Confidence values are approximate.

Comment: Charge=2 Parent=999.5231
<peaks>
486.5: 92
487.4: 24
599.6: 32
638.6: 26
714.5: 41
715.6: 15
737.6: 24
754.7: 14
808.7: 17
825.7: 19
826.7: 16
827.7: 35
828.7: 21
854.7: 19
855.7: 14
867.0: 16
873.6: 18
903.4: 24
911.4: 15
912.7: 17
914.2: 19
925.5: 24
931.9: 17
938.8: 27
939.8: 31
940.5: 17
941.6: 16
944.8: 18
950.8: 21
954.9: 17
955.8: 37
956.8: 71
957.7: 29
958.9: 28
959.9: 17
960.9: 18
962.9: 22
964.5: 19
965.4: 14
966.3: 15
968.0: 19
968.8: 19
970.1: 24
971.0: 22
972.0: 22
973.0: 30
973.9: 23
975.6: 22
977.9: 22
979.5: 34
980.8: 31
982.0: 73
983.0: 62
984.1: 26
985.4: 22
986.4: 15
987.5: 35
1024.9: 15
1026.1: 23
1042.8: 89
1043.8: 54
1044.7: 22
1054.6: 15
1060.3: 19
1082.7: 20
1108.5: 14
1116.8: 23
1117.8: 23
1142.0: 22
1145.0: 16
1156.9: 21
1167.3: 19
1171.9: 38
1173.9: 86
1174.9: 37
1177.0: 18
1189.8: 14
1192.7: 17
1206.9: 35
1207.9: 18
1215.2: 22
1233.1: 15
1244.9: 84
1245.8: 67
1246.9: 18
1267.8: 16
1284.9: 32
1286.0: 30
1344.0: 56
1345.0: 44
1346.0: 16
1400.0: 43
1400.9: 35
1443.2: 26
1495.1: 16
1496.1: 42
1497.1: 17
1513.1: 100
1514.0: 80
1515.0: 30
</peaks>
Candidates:
#1 GNGLDVVVAMSQIDLPGNAK (99%)
Calculated mass: 1997.0252 Da; Share of listed intensity explained: 45%; Bonds covered: 9 of 19; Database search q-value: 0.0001; Source protein: Acylamino-acid-releasing enzyme (SELMODRAFT_168303, D8R6F0); Taxon: Selaginella moellendorffii
Peak identities:
y5 486.5
y6 599.6
y7 714.5
y8 827.7
y9 955.8
y10 1042.8
y11 1173.9
y12 1244.9
y13 1344.0
b8 754.7
b9 825.7
b10 956.8
b12 1171.9
b13 1284.9
b14 1400.0
b15 1513.1
b7-NH3 638.6
b8-NH3 737.6
b9-NH3 808.7
y5 M+1 487.4
y7 M+1 715.6
y8 M+1 828.7
b10 M+1 957.7
y11 M+1 1174.9
y12 M+1 1245.8
b13 M+1 1286.0
y13 M+1 1345.0
b14 M+1 1400.9
b15 M+1 1514.0

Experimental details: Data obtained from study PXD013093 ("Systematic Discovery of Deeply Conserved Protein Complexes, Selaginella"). The biological source of the sample is Selaginella moellendorffii. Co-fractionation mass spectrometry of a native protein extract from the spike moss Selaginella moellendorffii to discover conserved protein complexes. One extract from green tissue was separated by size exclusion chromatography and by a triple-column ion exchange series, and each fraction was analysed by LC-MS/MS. Recorded for this sample: run type: fraction series; material: green tissue; extract: native protein extract, size exclusion chromatography; fraction: SEC fraction 20. Cleavage enzyme: trypsin. Instrument of acquisition: Orbitrap Fusion Lumos. Expect fragment mass errors of up to 0.5 m/z.